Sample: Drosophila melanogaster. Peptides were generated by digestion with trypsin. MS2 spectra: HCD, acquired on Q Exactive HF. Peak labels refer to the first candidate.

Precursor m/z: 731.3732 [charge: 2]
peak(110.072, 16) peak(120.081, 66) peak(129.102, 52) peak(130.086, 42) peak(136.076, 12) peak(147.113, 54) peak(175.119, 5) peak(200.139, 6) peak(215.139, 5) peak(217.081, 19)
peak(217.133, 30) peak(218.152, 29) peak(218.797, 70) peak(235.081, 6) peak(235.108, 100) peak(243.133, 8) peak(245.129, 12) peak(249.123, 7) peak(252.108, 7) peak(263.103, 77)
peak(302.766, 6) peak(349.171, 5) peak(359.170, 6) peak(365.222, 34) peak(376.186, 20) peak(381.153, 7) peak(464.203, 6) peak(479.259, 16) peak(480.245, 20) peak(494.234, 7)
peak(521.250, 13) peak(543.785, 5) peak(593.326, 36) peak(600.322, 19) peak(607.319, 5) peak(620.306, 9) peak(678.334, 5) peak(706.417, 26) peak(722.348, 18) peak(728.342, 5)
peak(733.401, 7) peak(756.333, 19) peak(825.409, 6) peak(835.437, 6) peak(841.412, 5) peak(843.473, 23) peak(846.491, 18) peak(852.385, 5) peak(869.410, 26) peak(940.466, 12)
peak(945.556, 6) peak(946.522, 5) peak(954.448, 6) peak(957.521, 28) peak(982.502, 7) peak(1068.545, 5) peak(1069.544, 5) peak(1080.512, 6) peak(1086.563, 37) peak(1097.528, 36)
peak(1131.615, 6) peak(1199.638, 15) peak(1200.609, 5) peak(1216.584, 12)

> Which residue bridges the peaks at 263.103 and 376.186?
The residue mass of leucine or isoleucine (L/I) is 113.084, which matches the gap of 113.083.

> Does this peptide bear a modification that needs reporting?
No, none.

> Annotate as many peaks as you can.
110.072 is imm H, 120.081 is imm F, 129.102 is y1-H2O, 130.086 is y1-NH3, 147.113 is y1, 200.139 is y2-H2O, 215.139 is IE-CO internal, 218.152 is y2, 235.108 is a2, 243.133 is IE internal, 252.108 is NH internal, 263.103 is b2, 365.222 is y3, 376.186 is b3, 381.153 is ENH internal, 479.259 is y8++, 480.245 is y4, 494.234 is IENH internal, 543.785 is y9++, 593.326 is y5, 600.322 is y10++, 706.417 is y6, 756.333 is b6, 843.473 is y7, 852.385 is b7-NH3, 869.410 is b7, 957.521 is y8, 982.502 is b8, 1068.545 is y9-H2O, 1069.544 is y9-NH3, 1080.512 is b9-NH3, 1086.563 is y9, 1097.528 is b9, 1199.638 is y10

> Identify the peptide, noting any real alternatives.
* DFIENHLLDFAK 0.99

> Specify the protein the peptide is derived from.
Large ribosomal subunit protein mL43 (mRpL43, Q9W1L1), residues 47 to 58.

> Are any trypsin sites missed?
None were missed.

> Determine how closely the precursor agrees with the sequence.
From the calculated m/z, 731.3723, an error of +1.3 ppm follows.